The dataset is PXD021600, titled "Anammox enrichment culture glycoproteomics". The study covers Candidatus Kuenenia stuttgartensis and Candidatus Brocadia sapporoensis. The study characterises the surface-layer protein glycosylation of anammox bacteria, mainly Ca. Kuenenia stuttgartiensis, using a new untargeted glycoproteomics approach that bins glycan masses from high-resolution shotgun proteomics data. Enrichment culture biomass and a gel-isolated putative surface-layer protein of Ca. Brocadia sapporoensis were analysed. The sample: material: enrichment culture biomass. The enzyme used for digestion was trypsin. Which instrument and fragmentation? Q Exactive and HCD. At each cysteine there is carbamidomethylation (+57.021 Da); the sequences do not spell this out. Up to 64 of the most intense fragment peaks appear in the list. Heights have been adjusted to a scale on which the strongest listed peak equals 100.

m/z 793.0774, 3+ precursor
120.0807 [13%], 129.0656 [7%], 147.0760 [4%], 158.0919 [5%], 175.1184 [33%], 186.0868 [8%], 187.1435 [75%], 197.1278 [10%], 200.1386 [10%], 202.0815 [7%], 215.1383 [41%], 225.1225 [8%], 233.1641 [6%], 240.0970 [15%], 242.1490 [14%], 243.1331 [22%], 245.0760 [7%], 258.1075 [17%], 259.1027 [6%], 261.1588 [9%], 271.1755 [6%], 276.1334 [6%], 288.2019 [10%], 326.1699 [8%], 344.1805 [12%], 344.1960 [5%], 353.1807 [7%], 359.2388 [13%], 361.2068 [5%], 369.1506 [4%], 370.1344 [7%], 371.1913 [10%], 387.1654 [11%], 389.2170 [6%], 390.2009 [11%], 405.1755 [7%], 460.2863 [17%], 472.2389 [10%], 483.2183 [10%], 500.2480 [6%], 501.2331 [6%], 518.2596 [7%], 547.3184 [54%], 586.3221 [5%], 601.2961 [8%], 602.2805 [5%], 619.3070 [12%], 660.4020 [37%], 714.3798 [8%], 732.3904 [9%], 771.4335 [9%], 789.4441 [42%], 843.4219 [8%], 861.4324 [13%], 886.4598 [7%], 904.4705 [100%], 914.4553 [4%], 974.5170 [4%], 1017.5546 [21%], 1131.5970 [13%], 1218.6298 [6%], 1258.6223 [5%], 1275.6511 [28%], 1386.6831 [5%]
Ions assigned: 175.1184 y(1); 288.2019 y(2); 359.2388 y(3); 460.2863 y(4); 547.3184 y(5); 660.4020 y(6); 789.4441 y(7); 904.4705 y(8); 1017.5546 y(9); 1131.5970 y(10); 1218.6298 y(11); 1275.6511 y(12); 215.1383 b(2); 344.1805 b(3); 472.2389 b(4); 619.3070 b(5); 732.3904 b(6); 861.4324 b(7); 974.5170 b(8); 158.0919 y(1)-NH3; 271.1755 y(2)-NH3; 771.4335 y(7)-H2O; 886.4598 y(8)-H2O; 1258.6223 y(12)-NH3; 1386.6831 y(13)-NH3; 197.1278 b(2)-H2O; 326.1699 b(3)-H2O; 601.2961 b(5)-H2O; 602.2805 b(5)-NH3; 714.3798 b(6)-H2O; 843.4219 b(7)-H2O; 187.1435 a(2); 186.0868 internal QG; 202.0815 internal SN; 225.1225 internal LE-H2O; 233.1641 internal FL-CO; 240.0970 internal EQ-H2O; 242.1490 internal IQ; 243.1331 internal LE; 245.0760 internal DE; 258.1075 internal EQ; 259.1027 internal GSN; 261.1588 internal FL; 276.1334 internal QF; 353.1807 internal LEQ-H2O; 371.1913 internal LEQ; 387.1654 internal EQF-H2O; 389.2170 internal QFL; 390.2009 internal FLE; 405.1755 internal EQF; 518.2596 internal LEQF; 120.0807 Imm-F
Peptide candidates:
1. TLEQFLEIQGSNIDELSTAIR (prob. 99%)
PTMs: none; Mass error: -2.9 ppm; Intensity explained: 92%; Measured neutral mass: 2376.210 Da